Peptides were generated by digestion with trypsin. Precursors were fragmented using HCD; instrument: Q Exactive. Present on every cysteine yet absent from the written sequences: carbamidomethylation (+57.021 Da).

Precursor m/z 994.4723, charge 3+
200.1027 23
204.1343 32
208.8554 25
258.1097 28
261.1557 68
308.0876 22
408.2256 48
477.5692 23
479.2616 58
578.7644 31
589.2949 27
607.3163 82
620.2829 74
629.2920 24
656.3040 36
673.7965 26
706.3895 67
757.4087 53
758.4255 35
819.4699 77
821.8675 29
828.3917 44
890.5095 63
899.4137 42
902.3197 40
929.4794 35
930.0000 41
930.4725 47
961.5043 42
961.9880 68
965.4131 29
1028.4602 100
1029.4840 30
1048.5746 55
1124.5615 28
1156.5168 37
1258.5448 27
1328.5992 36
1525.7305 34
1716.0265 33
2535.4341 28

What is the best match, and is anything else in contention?
TPGREDTAAEQTAQGGSEM[Oxidation]SAALVQAFGGK, probability 99%

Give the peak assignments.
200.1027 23 internal AQ
204.1343 32 y2
208.8554 25 ?
258.1097 28 internal EQ
261.1557 68 y3
308.0876 22 ?
408.2256 48 y4
477.5692 23 ?
479.2616 58 y5
578.7644 31 b11²⁺
589.2949 27 y12-H2O²⁺
607.3163 82 y6
620.2829 74 b12-H2O²⁺
629.2920 24 b12²⁺
656.3040 36 b6
673.7965 26 ?
706.3895 67 y7
757.4087 53 ?
758.4255 35 ?
819.4699 77 y8
821.8675 29 ?
828.3917 44 b8
890.5095 63 y9
899.4137 42 b9
902.3197 40 ?
929.4794 35 ?
930.0000 41 ?
930.4725 47 ?
961.5043 42 ?
961.9880 68 ?
965.4131 29 ?
1028.4602 100 b10
1029.4840 30 ?
1048.5746 55 y11
1124.5615 28 ?
1156.5168 37 b11
1258.5448 27 ?
1328.5992 36 b13
1525.7305 34 y16
1716.0265 33 ?
2535.4341 28 ?

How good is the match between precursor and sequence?
Taking 994.4684 as the calculated m/z, the error equals +4.0 ppm.